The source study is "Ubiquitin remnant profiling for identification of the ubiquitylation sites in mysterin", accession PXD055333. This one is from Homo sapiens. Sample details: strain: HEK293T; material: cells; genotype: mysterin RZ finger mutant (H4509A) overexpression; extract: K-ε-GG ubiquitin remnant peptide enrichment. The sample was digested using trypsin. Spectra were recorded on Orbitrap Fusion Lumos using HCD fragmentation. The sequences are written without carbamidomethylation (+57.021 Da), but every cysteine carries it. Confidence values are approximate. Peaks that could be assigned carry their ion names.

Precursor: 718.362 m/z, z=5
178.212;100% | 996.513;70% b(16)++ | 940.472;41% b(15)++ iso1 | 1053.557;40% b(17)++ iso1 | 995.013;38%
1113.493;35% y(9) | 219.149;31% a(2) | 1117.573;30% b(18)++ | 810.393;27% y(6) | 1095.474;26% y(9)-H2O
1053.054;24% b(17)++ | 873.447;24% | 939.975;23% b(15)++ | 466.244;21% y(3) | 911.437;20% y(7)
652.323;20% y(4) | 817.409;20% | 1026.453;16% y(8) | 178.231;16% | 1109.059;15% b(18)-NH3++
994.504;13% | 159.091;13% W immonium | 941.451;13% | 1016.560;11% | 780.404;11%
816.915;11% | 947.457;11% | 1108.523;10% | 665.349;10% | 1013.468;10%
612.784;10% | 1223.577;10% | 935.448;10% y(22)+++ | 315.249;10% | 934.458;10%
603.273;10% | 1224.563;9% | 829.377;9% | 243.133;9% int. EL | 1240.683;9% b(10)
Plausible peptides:
- VFSVTHIK[GG]TIHQEDELIEIQSDTGTWYQR	very likely
Mods: a diglycine remnant of ubiquitin on K8
Calculated mass: 3586.7692 Da
Share of listed intensity explained: 57%
Cleavages seen: 12 of 28
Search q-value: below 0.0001
Source protein: Synaptic vesicle glycoprotein 2A (SV2A, Q7L0J3)
Residues: 391-419
Species: Homo sapiens
Stretches of unproven order: V1-I7, K8-I10, H11-E15, I19-Q20, G24-T25, Y27-R29